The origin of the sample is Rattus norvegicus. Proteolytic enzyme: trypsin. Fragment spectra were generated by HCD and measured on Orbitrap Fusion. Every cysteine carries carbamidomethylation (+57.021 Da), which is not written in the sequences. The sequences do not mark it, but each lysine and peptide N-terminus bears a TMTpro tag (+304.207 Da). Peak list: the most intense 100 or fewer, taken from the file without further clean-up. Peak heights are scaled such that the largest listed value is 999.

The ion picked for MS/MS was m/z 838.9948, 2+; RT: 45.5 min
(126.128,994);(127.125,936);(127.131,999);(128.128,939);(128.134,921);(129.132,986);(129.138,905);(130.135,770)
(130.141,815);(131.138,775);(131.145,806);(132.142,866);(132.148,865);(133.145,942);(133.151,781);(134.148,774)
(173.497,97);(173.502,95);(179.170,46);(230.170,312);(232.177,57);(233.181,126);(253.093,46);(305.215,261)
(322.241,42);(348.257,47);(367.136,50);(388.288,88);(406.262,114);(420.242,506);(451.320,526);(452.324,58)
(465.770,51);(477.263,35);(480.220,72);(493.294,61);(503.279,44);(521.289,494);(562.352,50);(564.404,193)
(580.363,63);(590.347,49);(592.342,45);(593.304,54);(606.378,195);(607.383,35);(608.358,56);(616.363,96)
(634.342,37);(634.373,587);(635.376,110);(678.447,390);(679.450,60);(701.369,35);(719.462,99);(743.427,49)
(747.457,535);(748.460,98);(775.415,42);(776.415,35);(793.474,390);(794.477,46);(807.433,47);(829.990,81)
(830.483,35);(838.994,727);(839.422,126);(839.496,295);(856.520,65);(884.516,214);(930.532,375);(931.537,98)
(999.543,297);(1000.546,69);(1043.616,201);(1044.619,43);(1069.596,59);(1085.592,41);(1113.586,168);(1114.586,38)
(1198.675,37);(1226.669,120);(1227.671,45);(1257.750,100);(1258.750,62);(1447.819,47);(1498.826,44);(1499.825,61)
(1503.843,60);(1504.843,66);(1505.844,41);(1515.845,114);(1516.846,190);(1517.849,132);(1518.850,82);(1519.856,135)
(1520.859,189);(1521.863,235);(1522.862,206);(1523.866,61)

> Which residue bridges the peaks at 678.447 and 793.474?
The step is 115.027; aspartate (D) has residue mass 115.027 and matches it.

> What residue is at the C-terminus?
That is lysine (K).

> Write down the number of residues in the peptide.
A total of 9 residues.

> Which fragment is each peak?
* 126.13 = reporter ion
* 127.13 = reporter ion
* 127.13 = reporter ion
* 128.13 = reporter ion
* 128.13 = reporter ion
* 129.13 = reporter ion
* 129.14 = reporter ion
* 130.14 = reporter ion
* 130.14 = reporter ion
* 131.14 = reporter ion
* 131.15 = reporter ion
* 132.14 = reporter ion
* 132.15 = reporter ion
* 133.15 = reporter ion
* 133.15 = reporter ion
* 134.15 = reporter ion
* 253.09 = HD internal
* 305.22 = whole tag
* 367.14 = HDN internal
* 420.24 = b1
* 451.32 = y1
* 452.32 = y1 iso1
* 465.77 = y5++
* 480.22 = LHDN internal
* 493.29 = a2
* 503.28 = b2-H2O
* 521.29 = b2
* 564.40 = y2
* 606.38 = a3
* 607.38 = a3 iso1
* 616.36 = b3-H2O
* 634.37 = b3
* 635.38 = b3 iso1
* 678.45 = y3
* 679.45 = y3 iso1
* 719.46 = a4
* 747.46 = b4
* 748.46 = b4 iso1
* 793.47 = y4
* 794.48 = y4 iso1
* 829.99 = prec-H2O++
* 838.99 = prec++
* 839.50 = prec++ iso1
* 856.52 = a5
* 884.52 = b5
* 930.53 = y5
* 931.54 = y5 iso1
* 999.54 = b6
* 1000.55 = b6 iso1
* 1043.62 = y6
* 1044.62 = y6 iso1
* 1085.59 = a7
* 1113.59 = b7
* 1114.59 = b7 iso1
* 1198.68 = a8
* 1226.67 = b8
* 1227.67 = b8 iso1
* 1257.75 = y8
* 1258.75 = y8 iso1

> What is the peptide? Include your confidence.
  DTILHDNLK (prob. 0.99)

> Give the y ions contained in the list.
y1, y2, y3, y4, y5, y6 and y8.

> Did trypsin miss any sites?
None present.